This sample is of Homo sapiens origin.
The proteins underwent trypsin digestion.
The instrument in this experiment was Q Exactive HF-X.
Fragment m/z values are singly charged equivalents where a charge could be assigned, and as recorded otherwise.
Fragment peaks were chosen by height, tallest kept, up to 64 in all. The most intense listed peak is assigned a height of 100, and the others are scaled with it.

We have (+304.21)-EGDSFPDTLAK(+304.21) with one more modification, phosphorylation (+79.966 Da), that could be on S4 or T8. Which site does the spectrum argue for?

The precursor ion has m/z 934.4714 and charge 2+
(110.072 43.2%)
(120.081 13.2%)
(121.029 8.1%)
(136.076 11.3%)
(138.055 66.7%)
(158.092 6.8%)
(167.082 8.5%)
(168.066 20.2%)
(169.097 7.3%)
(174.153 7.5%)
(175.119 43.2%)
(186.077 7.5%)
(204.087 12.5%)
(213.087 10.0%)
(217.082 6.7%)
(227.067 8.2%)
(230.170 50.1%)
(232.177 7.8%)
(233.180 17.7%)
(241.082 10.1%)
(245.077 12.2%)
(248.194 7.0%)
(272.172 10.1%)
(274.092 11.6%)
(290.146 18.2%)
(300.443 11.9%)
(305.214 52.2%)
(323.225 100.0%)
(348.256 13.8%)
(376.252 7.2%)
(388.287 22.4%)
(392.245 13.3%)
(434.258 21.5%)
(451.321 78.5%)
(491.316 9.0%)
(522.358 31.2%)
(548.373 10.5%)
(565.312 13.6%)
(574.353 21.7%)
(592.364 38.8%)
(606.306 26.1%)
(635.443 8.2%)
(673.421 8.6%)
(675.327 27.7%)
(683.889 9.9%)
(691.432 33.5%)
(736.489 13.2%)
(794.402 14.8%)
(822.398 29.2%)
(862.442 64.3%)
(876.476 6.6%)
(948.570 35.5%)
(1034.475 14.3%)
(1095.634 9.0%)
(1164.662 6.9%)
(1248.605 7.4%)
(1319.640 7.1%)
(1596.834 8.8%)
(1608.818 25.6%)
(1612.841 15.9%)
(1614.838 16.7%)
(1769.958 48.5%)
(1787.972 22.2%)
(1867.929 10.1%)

(+304.21)-EGDS(+79.97)FPDTLAK(+304.21), with S4 as the site. The evidence from y4+ at 736.489, y6+ at 948.570 and y7+ at 1095.634 fits S4 and not T8.

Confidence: confident
What each peak is:
120.081,Imm-F
305.214,cleaved tag
434.258,b1+
451.321,y1+
522.358,y2+
606.306,b3+
635.443,y3+
675.327,b4-H3PO4+
736.489,y4+
822.398,b5-H3PO4+
948.570,y6+
1034.475,b7-H3PO4+
1095.634,y7+
1164.662,y8-H3PO4+
1248.605,b9-H3PO4+
1319.640,b10-H3PO4+
1867.929,precursor+